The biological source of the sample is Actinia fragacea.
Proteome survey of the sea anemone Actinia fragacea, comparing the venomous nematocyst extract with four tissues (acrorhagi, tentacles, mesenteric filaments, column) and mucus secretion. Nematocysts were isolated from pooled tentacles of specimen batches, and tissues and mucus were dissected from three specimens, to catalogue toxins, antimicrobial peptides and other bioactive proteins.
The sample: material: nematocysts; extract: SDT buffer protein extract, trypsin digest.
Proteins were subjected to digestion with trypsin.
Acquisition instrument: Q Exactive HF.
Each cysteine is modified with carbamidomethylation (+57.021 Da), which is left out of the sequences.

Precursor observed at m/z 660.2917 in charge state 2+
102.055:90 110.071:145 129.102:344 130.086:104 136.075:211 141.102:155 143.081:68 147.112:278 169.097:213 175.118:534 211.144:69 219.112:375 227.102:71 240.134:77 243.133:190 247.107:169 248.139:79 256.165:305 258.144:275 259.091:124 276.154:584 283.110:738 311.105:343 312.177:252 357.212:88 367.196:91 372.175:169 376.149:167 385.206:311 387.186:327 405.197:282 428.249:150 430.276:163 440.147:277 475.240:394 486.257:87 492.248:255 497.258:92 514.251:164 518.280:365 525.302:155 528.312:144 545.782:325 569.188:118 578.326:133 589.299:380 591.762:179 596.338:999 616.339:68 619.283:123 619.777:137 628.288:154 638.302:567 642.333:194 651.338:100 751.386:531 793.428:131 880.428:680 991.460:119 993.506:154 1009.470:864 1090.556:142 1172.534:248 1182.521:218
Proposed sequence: M[+15.9949]YEELYYHR, confident, 99%
Modifications: oxidation on M1
Order taken from the database: none
Interpreted peaks: imm. E at 102.055, imm. H at 110.071, imm. Y at 136.075, y1 at 175.118, b2-CH4SO at 247.107, a2 at 283.110, b2 at 311.105, y2 at 312.177, int(EEL) at 372.175, b3-CH4SO at 376.149, b3 at 440.147, y3 at 475.240, b4 at 569.188, precursor-CH4SO^2 at 628.288, y4 at 638.302, y5 at 751.386, y6 at 880.428, y7-H2O at 991.460, y7 at 1009.470, y8 at 1172.534